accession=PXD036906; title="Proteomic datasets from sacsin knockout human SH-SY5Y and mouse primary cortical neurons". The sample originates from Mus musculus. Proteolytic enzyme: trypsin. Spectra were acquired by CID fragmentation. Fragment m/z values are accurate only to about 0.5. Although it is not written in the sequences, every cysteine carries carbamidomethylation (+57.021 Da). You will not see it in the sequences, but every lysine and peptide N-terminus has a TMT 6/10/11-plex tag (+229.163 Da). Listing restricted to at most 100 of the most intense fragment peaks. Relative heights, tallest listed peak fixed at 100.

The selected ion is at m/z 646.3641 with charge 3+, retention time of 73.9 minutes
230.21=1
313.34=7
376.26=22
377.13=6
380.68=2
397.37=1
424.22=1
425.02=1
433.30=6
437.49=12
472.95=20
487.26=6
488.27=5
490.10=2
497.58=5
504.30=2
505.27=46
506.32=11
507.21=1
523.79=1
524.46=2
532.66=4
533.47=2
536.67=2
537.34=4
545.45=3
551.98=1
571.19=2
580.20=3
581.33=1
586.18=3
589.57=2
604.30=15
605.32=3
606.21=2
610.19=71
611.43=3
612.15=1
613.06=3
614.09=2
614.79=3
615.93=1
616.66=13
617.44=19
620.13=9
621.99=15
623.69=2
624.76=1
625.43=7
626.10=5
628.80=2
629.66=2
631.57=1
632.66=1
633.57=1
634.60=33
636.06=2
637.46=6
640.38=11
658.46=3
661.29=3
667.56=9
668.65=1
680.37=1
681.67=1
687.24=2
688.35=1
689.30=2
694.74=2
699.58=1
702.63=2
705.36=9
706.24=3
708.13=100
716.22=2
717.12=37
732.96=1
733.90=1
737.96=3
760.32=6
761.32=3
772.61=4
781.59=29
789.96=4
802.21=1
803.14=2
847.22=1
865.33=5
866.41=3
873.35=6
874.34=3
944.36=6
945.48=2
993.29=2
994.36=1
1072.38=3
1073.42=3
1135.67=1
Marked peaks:
- 376.26: y1
- 505.27: y2
- 604.30: y3
- 705.36: y4
- 865.33: y5
- 532.66: y7^2
- 661.29: b5
- 760.32: b6
- 437.49: b7^2
- 472.95: b8^2
- 616.66: b10^2
- 667.56: b11^2
- 717.12: b12^2
- 781.59: b13^2
- 487.26: y2-H2O
- 708.13: b12-H2O^2
- 640.38: p-H2O^3
- 377.13: y1 M+1
- 506.32: y2 M+1
- 605.32: y3 M+1
- 706.24: y4 M+1
- 761.32: b6 M+1
- 866.41: y5 M+1
Putative IDs:
#1 SSGTVVLAQCTVEK	0.99
PTMs: only the fixed ones
Elemental formula: C77[13C]8H147N19[15N]2O27S
Monoisotopic mass: 1936.0705 Da
Precursor error: -0.0 ppm
Species: Mus musculus
Residues whose order the peaks leave open: S1-V5